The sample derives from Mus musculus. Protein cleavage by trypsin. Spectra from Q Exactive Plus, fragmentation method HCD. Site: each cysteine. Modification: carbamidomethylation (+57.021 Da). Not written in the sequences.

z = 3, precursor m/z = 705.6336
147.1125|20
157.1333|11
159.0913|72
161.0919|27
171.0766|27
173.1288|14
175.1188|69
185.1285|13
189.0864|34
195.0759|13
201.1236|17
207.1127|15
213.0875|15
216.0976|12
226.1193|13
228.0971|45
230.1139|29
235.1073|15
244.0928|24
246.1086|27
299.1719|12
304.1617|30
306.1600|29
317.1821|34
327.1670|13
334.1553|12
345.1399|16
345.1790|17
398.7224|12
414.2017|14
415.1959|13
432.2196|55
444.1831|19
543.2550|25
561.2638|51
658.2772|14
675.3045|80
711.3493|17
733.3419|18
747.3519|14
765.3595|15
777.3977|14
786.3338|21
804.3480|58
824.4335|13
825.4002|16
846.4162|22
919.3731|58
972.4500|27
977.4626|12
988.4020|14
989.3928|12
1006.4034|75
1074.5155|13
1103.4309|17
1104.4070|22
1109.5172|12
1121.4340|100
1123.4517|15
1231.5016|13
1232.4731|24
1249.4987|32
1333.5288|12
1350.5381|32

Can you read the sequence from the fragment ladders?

The precursor's neutral mass is 2113.879 Da, given m/z 705.6336 and charge 3+.

We read the y series from the C-terminus, starting from water plus a proton (19.018):
y1 175.1188: +156.1010 = R
y2 304.1617: +129.0429 = E
y3 432.2196: +128.0579 = Q
y4 561.2638: +129.0442 = E
y5 675.3045: +114.0407 = N
y6 804.3480: +129.0435 = E
y7 919.3731: +115.0251 = D
y8 1006.4034: +87.0303 = S
y9 1121.4340: +115.0306 = D
y10 1249.4987: +128.0647 = Q
y11 1350.5381: +101.0394 = T
Difference between MH+ and the last y ion: 764.35 = residues left unassigned

From the N-terminus, the b series, with one proton (1.007) as its origin:
b2 189.0864: +188.0791 = a gap that fits G + M, or S + T (order open)
b3 246.1086: +57.0222 = G
b4 345.1790: +99.0704 = V
b ion 765.3595: +420.1805 = residues left unassigned

These singly charged ions give only part of the sequence: <188.0791>GV<420.1805>TQDSDENEQER.

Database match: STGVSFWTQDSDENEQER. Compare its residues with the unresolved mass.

- ST: calculated 188.080, observed 188.0791
- SFW: calculated 420.180, observed 420.1805
The whole peptide comes to 2113.882 Da, against 2113.879 measured.

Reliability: 99%
Assignments: y1 175.1188, y2 304.1617, y3 432.2196, y4 561.2638, y5 675.3045, y6 804.3480, y7 919.3731, y8 1006.4034, y9 1121.4340, y10 1249.4987, y11 1350.5381, b2 189.0864, b3 246.1086, b4 345.1790, b7 765.3595, y3-NH3 415.1959, y4-H2O 543.2550, y5-NH3 658.2772, y6-H2O 786.3338, y8-H2O 988.4020, y9-H2O 1103.4309, y9-NH3 1104.4070, y10-NH3 1232.4731, b2-H2O 171.0766, b3-H2O 228.0971, b4-H2O 327.1670, b5-H2O 414.2017, b7-H2O 747.3519, a2 161.0919, a4 317.1821, int SF-CO 207.1127, int QD-CO 216.0976, int TQ 230.1139, int SF 235.1073, int QD 244.0928, int FW-CO 306.1600, int FW 334.1553, int TQD 345.1399, W immonium 159.0913